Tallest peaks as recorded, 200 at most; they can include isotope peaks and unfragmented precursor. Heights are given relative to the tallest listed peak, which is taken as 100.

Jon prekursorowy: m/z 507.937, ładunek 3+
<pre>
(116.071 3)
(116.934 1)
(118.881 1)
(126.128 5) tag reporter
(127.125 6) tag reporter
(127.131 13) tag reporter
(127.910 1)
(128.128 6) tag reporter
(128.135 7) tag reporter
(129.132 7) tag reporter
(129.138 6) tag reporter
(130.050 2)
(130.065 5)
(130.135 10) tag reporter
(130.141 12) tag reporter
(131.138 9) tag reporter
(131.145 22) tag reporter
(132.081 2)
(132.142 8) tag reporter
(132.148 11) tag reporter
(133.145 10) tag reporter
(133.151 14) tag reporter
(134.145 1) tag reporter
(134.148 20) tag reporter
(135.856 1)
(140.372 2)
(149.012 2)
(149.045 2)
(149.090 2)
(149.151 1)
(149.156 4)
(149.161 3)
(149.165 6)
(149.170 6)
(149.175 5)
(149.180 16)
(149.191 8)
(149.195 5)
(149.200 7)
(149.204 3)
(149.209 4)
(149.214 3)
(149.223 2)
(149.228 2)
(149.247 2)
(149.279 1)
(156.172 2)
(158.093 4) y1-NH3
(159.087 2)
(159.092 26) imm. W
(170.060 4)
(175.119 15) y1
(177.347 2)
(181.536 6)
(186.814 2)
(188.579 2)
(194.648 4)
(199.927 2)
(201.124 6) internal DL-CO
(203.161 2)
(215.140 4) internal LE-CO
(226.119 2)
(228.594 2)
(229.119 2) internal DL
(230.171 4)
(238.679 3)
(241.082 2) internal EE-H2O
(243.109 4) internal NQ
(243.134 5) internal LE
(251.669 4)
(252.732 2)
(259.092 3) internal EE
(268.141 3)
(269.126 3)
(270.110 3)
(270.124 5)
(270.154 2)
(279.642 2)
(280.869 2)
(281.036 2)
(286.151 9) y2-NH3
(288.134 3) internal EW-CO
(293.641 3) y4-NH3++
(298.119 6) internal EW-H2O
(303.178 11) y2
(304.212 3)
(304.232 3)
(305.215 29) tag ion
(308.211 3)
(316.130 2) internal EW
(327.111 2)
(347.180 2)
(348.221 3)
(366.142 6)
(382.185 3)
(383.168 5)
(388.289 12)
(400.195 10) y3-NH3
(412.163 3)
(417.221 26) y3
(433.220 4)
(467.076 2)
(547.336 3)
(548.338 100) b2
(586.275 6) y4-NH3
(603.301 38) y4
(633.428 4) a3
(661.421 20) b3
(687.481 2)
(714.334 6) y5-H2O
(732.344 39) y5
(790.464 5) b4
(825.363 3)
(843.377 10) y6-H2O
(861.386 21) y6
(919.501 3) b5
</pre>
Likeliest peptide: K(+304.21)DLEEWNQR (good)
Chemical formula: C60[13C]7H105N17[15N]2O21
Calculated mass: 1520.7908 Da
Share of listed intensity explained: 73%
Bonds covered: 7 of 8
Protein: Clathrin light chain B (Cltb, Q6IRU5)
Species: Mus musculus
Precursor neutral mass: 1520.789 Da
Order taken from the database: K1-D2

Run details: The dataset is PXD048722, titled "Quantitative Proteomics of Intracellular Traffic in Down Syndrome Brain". This one is from Mus musculus. Conditions of this sample: strain: Ts65Dn x B6C3F1 offspring; material: cerebral cortex synaptic fraction; extract: Triton-insoluble synaptic fraction. For digestion, trypsin was used. The data come from Orbitrap Fusion.